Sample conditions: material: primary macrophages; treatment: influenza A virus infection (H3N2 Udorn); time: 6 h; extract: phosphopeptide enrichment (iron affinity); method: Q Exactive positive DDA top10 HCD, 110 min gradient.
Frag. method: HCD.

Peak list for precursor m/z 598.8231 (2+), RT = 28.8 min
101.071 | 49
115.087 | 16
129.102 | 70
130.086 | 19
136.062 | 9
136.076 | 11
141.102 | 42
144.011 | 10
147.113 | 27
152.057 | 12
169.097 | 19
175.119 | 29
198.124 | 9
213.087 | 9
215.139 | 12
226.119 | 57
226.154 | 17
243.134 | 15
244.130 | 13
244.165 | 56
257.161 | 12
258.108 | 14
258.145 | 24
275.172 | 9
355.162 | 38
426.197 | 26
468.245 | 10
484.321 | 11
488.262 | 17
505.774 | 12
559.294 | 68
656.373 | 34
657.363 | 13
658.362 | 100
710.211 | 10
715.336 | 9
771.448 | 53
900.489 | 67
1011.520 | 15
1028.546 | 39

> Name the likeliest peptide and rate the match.
APQEIVAANQR [secure]

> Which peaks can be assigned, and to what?
101.071 imm(Q); 141.102 a2+; 169.097 b2+; 175.119 y1+; 198.124 PQ-CO internal; 215.139 EI-CO internal; 226.119 PQ internal; 243.134 EI internal; 258.108 QE internal; 355.162 PQE internal; 426.197 b4+; 468.245 PQEI internal; 505.774 y9-H2O++; 559.294 y5+; 658.362 y6+; 771.448 y7+; 900.489 y8+; 1011.520 y9-NH3+; 1028.546 y9+

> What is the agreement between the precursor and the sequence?
Error in ppm: +0.6 (calculated m/z 598.8227).

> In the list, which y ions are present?
y1, y5, y6, y7, y8 and y9.

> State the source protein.
Integrin alpha-M (ITGAM, P11215), residues 50 to 60.